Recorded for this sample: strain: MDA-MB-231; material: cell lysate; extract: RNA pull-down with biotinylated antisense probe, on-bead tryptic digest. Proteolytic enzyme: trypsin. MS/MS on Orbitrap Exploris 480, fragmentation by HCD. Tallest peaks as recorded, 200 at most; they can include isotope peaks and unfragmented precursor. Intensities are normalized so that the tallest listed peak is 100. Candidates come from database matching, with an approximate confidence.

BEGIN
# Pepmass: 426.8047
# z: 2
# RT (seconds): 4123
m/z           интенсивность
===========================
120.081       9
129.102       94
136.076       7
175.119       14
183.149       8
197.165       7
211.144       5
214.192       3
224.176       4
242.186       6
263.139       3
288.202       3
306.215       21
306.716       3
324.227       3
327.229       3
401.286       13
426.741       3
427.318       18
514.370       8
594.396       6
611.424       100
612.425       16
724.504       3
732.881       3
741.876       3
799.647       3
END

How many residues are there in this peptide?
Residue count: 7.

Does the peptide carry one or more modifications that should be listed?
Negative.

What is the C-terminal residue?
The residue is arginine (R).

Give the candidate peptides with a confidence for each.
1) KIPIIIR (confidence 0.99)

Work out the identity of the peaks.
y1 = 175.119, internal IP-28 = 183.149, internal IP = 211.144, a2 = 214.192, b2-18 = 224.176, b2 = 242.186, y2 = 288.202, y5(2+) = 306.215, y5(2+) 13C = 306.716, internal IPI = 324.227, y3 = 401.286, y4 = 514.370, y5-17 = 594.396, y5 = 611.424, y5 13C = 612.425, y6 = 724.504

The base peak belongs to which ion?
The annotation at m/z 611.424 is y5, which stands for the last 5 residues (PIIIR), charge 1+.